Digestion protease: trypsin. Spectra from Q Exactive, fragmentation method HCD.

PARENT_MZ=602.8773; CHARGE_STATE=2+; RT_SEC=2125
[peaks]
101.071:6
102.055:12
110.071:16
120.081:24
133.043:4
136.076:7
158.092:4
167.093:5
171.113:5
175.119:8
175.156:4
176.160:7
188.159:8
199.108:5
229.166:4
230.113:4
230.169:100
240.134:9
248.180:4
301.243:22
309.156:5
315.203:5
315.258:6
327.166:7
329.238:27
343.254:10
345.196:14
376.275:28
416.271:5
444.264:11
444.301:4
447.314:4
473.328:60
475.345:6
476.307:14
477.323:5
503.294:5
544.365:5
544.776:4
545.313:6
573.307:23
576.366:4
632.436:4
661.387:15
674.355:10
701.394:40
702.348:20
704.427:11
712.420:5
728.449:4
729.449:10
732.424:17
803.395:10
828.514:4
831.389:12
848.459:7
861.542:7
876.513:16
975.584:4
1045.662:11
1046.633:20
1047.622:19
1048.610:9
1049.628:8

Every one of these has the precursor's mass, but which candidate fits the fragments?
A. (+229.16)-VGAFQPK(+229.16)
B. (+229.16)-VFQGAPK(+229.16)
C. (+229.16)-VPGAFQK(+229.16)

The answer is B.

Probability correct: 98%
Fragment ions: Q immonium (101.071); F immonium (120.081); whole tag (230.169); a1 (301.243); b1 (329.238); y1 (376.275); y2 (473.328); b2 (476.307); y3 (544.365); a3 (576.366); b4 (661.387); a5 (704.427); y5-NH3 (712.420); y5 (729.449); b5 (732.424); y6 (876.513)